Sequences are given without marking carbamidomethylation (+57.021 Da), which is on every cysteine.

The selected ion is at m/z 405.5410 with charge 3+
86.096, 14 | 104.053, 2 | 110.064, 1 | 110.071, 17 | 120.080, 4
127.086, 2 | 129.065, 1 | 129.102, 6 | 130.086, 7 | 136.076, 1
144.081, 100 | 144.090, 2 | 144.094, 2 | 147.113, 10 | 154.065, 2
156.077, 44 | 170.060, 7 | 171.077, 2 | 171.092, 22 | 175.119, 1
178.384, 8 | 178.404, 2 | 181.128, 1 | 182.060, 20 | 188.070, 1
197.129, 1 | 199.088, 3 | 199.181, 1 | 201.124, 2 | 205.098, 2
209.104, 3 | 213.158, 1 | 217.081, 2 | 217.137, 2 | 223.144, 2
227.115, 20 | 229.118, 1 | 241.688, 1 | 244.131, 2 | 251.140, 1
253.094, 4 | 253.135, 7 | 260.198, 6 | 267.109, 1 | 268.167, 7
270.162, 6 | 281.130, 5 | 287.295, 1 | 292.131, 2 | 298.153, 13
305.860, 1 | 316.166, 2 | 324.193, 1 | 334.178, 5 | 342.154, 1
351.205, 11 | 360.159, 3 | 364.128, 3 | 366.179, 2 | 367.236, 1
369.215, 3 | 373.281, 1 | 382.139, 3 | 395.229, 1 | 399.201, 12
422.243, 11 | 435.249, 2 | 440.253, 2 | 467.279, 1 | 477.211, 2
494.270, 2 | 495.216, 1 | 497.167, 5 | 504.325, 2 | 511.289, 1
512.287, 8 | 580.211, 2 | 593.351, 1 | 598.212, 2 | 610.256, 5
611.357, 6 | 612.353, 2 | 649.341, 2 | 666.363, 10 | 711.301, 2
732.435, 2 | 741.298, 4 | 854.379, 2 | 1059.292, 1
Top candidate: TDEHDLMLLK
Chance of being right: 90%
Close rivals: none found
PTMs: none
Molecular formula: C52H87N13O18S
Error: -0.1 ppm
Explained intensity: 15%
Bond coverage: 8 of 9
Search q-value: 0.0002
Protein: Kallikrein-10 (KLK10, O43240)
Species: Homo sapiens
Precursor neutral mass: 1213.601 Da
Matched peaks:
110.07 imm H
86.10 imm L/I
147.11 y1
130.09 y1-NH3
260.20 y2
129.10 y1-H2O
435.25 y7^2+
504.33 y4
732.44 y6
104.05 imm M
598.21 b5
711.30 b6
217.08 b2
580.21 b5-H2O
373.28 y3

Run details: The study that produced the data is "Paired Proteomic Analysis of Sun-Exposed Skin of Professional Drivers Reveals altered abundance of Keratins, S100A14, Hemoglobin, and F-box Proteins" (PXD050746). The sample was prepared from Homo sapiens. Recorded for this sample: material: facial skin (microdermabrasion sample). Digest: trypsin. Instrument used: Orbitrap Fusion Lumos. Fragmentation used: HCD.